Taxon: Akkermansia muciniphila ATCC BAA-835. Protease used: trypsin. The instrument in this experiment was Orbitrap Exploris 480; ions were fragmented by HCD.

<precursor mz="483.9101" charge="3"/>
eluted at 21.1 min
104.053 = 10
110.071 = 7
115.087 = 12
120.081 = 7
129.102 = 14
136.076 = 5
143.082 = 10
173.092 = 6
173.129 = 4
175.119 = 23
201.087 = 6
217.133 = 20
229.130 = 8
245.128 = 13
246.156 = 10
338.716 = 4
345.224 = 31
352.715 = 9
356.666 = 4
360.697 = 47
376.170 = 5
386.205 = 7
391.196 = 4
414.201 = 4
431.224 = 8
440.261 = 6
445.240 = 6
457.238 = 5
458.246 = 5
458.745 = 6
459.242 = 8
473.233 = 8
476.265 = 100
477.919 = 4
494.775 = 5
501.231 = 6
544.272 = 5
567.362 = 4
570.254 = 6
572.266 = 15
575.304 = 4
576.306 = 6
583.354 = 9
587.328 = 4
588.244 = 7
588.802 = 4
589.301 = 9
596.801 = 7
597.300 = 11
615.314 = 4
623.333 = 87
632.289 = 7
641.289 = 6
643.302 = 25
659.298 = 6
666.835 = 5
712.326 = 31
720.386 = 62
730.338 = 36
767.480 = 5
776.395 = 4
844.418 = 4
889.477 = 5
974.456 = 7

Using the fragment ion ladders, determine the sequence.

The neutral mass calculated from the precursor m/z 483.9101 and charge 3+ is 1448.708 Da.

y series, C-terminal residue first, counted from water plus a proton (19.018):
y1 175.119: +156.101 = R
y2 246.156: +71.037 = A
y3 345.224: +99.068 = V
y4 476.265: +131.041 = M
y5 623.333: +147.068 = F
y6 720.386: +97.053 = P
Subtract the last y ion from the whole peptide (MH+): 729.33 = an unassigned stretch

b ladder as read from the N-terminus, with a proton (1.007) as the base:
b2 143.082: +142.075 = maybe A + A
b4 386.205: +243.123 = a gap that may be D + K, or R + S (this step gives no order)
b5 457.238: +71.033 = A
b6 572.266: +115.028 = D
b7 643.302: +71.036 = A
b8 730.338: +87.036 = S
b10 974.456: +244.118 = a gap that may be F + P, or L/I + M (this step gives no order)

Result: [gap 142.075][gap 243.123]ADASPFMVAR, incomplete where a mass is shown.

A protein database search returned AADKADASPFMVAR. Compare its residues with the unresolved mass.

142.075: AA, 142.074 by calculation
243.123: DK, 243.122 by calculation
Peptide mass: 1448.708 Da (calculated).

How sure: confident
Fragment matches: 476.265 y4 | 623.333 y5 | 720.386 y6 | 360.697 y6^2+ | 730.338 b8 | 345.224 y3 | 712.326 b8-H2O | 643.302 b7 | 175.119 y1 | 217.133 internal PF-CO | 572.266 b6 | 245.128 internal PF | 115.087 a2 | 246.156 y2 | 143.082 b2 | 104.053 imm M | 459.242 y4-NH3 | 229.130 y2-NH3 | 974.456 b10 | 120.081 imm F | 386.205 b4 | 376.170 internal PFM | 544.272 a6 | 457.238 b5 | 356.666 b8-H2O^2+ | 615.314 a7 | 414.201 b9^2+